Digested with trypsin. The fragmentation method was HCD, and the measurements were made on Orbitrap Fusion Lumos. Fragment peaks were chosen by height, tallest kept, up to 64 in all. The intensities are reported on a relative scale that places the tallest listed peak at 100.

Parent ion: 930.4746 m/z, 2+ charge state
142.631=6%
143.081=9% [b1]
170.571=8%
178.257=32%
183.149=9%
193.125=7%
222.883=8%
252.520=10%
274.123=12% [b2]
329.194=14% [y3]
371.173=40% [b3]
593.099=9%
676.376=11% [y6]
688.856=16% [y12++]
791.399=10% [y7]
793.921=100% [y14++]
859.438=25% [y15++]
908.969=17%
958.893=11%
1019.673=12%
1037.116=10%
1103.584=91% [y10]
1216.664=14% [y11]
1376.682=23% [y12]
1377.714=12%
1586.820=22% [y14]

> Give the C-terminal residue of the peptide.
Residue: arginine (R).

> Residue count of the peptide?
The peptide is 16 residues long.

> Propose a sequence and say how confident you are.
1. (carb)-VMPIC(cam)LPSKDYIAPGR [0.90]

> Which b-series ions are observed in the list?
b1, b2 and b3.